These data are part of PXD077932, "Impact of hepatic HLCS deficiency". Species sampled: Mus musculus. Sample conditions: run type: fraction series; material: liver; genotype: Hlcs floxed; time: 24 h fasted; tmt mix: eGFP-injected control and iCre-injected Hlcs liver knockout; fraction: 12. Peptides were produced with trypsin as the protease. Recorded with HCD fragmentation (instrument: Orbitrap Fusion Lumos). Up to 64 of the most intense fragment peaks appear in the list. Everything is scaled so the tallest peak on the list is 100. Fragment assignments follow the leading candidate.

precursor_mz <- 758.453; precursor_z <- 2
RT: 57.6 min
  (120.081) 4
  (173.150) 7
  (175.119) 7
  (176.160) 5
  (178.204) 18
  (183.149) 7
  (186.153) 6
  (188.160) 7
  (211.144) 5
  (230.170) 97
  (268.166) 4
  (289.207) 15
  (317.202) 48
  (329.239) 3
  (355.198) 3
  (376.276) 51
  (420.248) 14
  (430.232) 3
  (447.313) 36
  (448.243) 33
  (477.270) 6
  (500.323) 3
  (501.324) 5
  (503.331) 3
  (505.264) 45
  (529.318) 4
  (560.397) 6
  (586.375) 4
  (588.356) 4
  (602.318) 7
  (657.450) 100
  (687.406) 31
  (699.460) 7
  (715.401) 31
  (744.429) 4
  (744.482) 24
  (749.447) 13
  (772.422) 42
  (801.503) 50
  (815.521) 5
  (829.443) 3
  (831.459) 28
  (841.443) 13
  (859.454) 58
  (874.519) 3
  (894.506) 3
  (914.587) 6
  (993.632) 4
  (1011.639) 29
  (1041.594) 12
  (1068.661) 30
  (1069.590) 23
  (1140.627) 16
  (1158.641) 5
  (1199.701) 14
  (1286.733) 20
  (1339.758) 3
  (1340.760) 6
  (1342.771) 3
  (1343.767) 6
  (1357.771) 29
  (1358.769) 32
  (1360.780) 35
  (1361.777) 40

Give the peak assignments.
657.450 [y4], 230.170 [whole tag], 859.454 [b7], 376.276 [y1], 801.503 [y6], 317.202 [b1], 505.264 [b3], 772.422 [b6], 447.313 [y2], 448.243 [b2], 715.401 [b5], 687.406 [a5], 1068.661 [y9], 1011.639 [y8], 831.459 [a7], 744.482 [y5], 1069.590 [b9], 1140.627 [b10], 289.207 [a1], 1199.701 [y10], 420.248 [a2], 841.443 [b7-H2O], 749.447 [p-H2O++], 1041.594 [a9], 183.149 [internal PL-CO], 602.318 [b4], 477.270 [a3], 560.397 [y3], 914.587 [y7], 211.144 [internal PL], 268.166 [internal GPL], 993.632 [y8-H2O], 744.429 [a6], 355.198 [internal PLGS], 430.232 [b2-H2O]

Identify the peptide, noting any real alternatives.
- (tmt)-SMGPLGSPLAK(tmt) (high)

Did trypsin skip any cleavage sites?
None present.

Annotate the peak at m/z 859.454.
Ion: b7. m/z: 859.454. Corresponds to the first 7 residues (SMGPLGS), charge 1+.

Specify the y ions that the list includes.
y1, y2, y3, y4, y5, y6, y7, y8, y9 and y10.

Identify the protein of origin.
Phosphoenolpyruvate carboxykinase, cytosolic [GTP] (Pck1, Q9Z2V4), residues 145 to 155.